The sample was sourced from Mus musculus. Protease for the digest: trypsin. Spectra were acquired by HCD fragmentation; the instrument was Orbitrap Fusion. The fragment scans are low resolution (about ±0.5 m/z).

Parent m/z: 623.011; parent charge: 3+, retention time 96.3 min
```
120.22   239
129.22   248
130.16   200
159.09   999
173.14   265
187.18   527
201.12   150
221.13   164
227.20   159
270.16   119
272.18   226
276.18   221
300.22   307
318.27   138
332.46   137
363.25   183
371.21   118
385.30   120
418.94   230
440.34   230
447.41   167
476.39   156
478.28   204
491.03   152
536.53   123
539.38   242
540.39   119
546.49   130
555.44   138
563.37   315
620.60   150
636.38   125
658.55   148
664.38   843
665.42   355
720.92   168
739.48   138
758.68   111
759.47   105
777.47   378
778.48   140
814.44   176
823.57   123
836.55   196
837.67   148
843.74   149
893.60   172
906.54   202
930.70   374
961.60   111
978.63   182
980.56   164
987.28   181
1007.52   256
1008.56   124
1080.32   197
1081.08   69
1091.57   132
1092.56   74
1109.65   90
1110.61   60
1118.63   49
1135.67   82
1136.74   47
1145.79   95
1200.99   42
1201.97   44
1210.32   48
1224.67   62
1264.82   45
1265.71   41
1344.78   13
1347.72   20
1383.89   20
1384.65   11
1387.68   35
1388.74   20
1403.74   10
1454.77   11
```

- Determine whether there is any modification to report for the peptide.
  None.

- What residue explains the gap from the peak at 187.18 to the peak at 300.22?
  The interval measures 113.04 and matches leucine or isoleucine (L/I), residue mass 113.08.

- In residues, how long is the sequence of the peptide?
  The peptide has 17 residues.

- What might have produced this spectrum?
  SVLLATFQTELTSLSTR
How sure: 0.99

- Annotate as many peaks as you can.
  m/z 120.22: immonium F
m/z 159.09: a2
m/z 187.18: b2
m/z 272.18: a3
m/z 276.18: y2
m/z 300.22: b3
m/z 363.25: y3
m/z 385.30: a4
m/z 476.39: y4
m/z 563.37: y5
m/z 664.38: y6
m/z 665.42: y6 iso1
m/z 777.47: y7
m/z 778.48: y7 iso1
m/z 906.54: y8
m/z 961.60: b9
m/z 1007.52: y9
m/z 1008.56: y9 iso1
m/z 1118.63: y10-NH3
m/z 1135.67: y10
m/z 1136.74: y10 iso1
m/z 1264.82: y11-H2O
m/z 1265.71: y11-H2O iso1
m/z 1454.77: y13

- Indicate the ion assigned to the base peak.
  The peak at m/z 159.09 is assigned to a2, which represents the first 2 residues (SV), charge 1+, minus CO.

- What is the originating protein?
  A-kinase anchor protein 9 (Akap9, Q70FJ1), residues 2932 to 2948.

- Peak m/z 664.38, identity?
  The signal at m/z 664.38 corresponds to y6, namely the last 6 residues (TSLSTR), charge 1+.